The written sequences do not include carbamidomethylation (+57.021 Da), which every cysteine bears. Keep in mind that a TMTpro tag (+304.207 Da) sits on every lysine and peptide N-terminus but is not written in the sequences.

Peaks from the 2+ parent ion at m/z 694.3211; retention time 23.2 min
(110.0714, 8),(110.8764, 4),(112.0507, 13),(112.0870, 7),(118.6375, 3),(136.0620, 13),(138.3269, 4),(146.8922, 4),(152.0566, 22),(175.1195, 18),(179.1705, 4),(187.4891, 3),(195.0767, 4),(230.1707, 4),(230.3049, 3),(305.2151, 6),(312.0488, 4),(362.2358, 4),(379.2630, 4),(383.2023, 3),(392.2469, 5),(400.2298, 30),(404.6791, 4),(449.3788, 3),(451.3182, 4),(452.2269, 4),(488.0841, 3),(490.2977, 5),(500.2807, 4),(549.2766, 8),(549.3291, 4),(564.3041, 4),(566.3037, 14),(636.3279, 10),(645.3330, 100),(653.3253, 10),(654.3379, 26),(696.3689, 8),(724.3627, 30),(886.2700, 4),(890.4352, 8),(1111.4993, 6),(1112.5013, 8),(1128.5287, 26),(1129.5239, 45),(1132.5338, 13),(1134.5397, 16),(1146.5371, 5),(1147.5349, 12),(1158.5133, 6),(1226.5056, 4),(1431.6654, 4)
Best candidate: STCAPS(ph)PQR - near certain, 98%
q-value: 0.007 | Organism: Homo sapiens | Neutral mass: 1386.628 Da | Residues the ladder does not order: T2-C3, P5-S6, P7-Q8
Fragment ions:
645.3330: prec-H3PO4++
400.2298: y3
724.3627: b4
175.1195: y1
566.3037: y5-H3PO4
653.3253: b3
696.3689: a4
890.4352: b6-H3PO4
112.0870: immonium R-NH3
305.2151: tag ion
392.2469: b1
383.2023: y3-NH3

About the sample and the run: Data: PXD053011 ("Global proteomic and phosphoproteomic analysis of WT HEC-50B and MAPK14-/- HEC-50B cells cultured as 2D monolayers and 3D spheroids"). Sample source (organism): Homo sapiens. Protein cleavage by trypsin. Mass spectrometer Orbitrap Exploris 480, fragmentation HCD.